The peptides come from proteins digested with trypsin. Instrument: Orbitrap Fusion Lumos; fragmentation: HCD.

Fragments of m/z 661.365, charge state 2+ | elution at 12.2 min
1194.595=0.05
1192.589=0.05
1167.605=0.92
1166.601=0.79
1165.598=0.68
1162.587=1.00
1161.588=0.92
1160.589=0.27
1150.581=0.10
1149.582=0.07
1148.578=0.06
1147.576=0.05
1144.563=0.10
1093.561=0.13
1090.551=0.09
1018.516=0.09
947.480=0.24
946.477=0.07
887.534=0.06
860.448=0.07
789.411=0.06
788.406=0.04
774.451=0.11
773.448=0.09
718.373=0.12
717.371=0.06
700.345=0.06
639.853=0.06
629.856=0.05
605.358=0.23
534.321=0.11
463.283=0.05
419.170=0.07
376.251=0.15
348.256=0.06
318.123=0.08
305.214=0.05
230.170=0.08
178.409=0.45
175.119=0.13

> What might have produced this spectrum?
#1 [TMTpro]-ASAAPAITC[Carbamidomethyl]R [confident, 99%]

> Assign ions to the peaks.
605.358 (b4), 376.251 (b1), 175.119 (y1), 534.321 (b3), 773.448 (b6), 318.123 (y2-NH3), 419.170 (y3-NH3), 946.477 (y9), 717.371 (y6), 700.345 (y6-NH3), 348.256 (a1), 305.214 (tag ion), 463.283 (b2), 788.406 (y7)